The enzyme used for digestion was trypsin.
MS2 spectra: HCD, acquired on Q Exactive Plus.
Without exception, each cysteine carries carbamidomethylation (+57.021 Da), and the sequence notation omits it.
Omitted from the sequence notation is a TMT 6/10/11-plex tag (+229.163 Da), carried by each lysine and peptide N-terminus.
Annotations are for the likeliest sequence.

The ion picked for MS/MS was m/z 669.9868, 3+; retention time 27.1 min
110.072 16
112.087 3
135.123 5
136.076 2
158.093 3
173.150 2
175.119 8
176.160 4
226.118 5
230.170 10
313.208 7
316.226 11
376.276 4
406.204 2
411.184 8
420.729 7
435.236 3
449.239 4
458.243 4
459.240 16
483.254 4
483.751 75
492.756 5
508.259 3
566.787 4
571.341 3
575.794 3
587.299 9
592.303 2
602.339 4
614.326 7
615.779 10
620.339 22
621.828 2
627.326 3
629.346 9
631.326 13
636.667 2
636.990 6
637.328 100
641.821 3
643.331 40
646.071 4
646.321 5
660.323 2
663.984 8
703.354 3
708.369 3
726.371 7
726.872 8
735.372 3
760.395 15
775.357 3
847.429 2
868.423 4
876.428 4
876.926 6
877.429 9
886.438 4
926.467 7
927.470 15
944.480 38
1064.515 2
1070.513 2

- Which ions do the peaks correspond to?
  imm(R-NH3) at 112.087; y1-NH3 at 158.093; y1 at 175.119; internal GAP at 226.118; tag ion at 230.170; y4 at 406.204; b7 2+ at 420.729; b8 2+ at 449.239; b3 at 459.240; b9-H3PO4 2+ at 483.751; b11-H3PO4 2+ at 575.794; b5 at 587.299; y6 at 592.303; b11-H2O 2+ at 615.779; precursor-H3PO4 3+ at 637.328; y7-NH3 at 646.321; precursor-H2O 3+ at 663.984; b14-H3PO4 2+ at 703.354; y16-H3PO4 2+ at 726.371; y16-H3PO4 2+ M+1 at 726.872; y8 at 760.395; y16 2+ at 775.357; y9 at 847.429; y10-H2O at 926.467; y10 at 944.480; y12-H3PO4 at 1070.513

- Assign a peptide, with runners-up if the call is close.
  GGDGAPRGS(+79.97)PSPASVSSGR
Certainty: secure
Also possible: -

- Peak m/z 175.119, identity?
  The signal at m/z 175.119 corresponds to y1, namely the last residue (R), charge 1+.